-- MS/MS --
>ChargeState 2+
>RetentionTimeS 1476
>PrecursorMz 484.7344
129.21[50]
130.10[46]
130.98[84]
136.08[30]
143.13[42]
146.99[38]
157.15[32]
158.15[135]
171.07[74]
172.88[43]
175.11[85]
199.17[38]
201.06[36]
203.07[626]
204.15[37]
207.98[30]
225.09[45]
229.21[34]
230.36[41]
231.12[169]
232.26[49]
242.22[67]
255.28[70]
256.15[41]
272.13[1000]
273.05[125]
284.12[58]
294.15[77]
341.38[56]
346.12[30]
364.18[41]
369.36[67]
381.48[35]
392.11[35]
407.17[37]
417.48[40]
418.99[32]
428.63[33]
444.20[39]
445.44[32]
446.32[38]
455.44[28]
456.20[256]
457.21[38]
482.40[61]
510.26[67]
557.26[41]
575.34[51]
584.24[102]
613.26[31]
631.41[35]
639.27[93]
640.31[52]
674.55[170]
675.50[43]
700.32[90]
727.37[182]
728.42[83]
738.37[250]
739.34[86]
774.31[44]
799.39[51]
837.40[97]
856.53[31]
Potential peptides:
1. MVVECIM(ox)K [almost certain, 99%]
Modified residues: oxidation on M7 | Chemical formula: C40H73N9O12S3 | Calculated mass: 967.4541 Da | Matched intensity: 27% | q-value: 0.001 | Organism: Mus musculus
Explained peaks: 203.07 -> a2; 231.12 -> b2; 294.15 -> y2; 407.17 -> y3; 510.26 -> y4; 639.27 -> y5; 640.31 -> y5 M+1; 738.37 -> y6; 739.34 -> y6 M+1; 837.40 -> y7

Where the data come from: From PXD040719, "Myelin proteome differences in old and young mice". The sample was sourced from Mus musculus. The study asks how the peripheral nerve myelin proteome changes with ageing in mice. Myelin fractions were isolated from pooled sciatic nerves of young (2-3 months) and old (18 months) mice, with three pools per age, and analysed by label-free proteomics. Digestion was done with trypsin. Instrument used: Orbitrap Fusion Lumos. Fragmentation used: HCD. Fragments were measured at unit resolution, so match them within 0.5 m/z.